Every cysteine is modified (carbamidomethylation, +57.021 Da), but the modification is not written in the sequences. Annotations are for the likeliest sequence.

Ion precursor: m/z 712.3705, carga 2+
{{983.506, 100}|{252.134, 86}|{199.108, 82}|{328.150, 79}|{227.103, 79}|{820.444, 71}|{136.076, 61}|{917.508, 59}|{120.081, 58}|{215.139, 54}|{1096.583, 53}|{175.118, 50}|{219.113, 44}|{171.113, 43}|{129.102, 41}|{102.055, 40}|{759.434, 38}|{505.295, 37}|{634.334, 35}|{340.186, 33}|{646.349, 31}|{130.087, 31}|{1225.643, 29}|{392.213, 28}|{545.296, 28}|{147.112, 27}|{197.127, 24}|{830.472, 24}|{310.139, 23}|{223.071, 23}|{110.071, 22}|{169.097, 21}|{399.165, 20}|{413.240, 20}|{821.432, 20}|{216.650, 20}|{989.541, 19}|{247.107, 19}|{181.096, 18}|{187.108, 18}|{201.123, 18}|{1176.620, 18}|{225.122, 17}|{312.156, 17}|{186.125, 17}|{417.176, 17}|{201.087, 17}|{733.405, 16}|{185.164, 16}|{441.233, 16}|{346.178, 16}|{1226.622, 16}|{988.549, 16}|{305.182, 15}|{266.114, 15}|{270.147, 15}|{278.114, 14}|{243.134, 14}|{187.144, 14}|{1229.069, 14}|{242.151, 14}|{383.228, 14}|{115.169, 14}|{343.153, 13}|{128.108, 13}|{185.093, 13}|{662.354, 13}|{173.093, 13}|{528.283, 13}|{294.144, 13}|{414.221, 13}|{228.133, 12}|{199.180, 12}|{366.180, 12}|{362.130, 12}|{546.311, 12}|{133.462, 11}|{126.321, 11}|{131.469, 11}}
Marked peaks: 147.112 = y1, 305.182 = y3, 392.213 = y4, 505.295 = y5, 634.334 = y6, 733.405 = y7, 820.444 = y8, 983.506 = y9, 1096.583 = y10, 1225.643 = y11, 199.108 = b2, 328.150 = b3, 441.233 = b4, 129.102 = y1-H2O, 130.087 = y1-NH3, 181.096 = b2-H2O, 310.139 = b3-H2O, 171.113 = a2, 413.240 = a4, 340.186 = internal PEI, 102.055 = immonium E, 136.076 = immonium Y
Best candidate: TPEIYSVELSGTK
Reliability: 0.99
Close rivals: none
Mods: none
Matched intensity: 42%
Bonds covered: 10 of 12
Protein: Potassium-transporting ATPase alpha chain 2 (ATP12A, P54707)
Precursor neutral mass: 1422.726 Da
Residues whose order the peaks leave open: T1-P2, G11-T12

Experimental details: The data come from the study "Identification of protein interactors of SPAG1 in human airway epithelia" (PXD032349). Taxonomy: Homo sapiens. Enzymatic digestion was performed using trypsin. Precursors were fragmented using HCD; instrument: Q Exactive HF.